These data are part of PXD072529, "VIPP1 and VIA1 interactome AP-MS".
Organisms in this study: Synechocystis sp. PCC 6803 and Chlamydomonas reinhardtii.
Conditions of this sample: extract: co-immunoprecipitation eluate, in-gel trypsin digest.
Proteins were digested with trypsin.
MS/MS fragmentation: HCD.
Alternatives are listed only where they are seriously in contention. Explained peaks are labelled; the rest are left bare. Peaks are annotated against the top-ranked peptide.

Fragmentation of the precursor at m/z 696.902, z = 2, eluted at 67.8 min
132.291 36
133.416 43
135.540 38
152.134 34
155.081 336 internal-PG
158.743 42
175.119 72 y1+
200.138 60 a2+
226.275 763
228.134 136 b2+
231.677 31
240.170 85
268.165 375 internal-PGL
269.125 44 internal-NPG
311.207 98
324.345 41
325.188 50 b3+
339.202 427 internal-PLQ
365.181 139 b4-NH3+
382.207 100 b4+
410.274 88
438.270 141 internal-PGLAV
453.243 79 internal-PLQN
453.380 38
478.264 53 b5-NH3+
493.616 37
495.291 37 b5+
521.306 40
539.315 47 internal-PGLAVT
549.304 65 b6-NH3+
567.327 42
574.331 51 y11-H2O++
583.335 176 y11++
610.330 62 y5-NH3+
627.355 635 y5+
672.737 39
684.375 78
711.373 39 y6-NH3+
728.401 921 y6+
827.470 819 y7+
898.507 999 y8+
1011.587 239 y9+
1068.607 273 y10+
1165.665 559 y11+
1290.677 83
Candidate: INPGLAVTPLQNR (confidence 0.98)
PTMs: none | Formula: C61H105N19O18 | Source protein: E1 ubiquitin-activating enzyme (CHLRE_09g386400v5, A8J1C1) | Position in protein: 539-551 | Species: Chlamydomonas reinhardtii | Order not fixed by the main ion series: I1-N2, P9-N12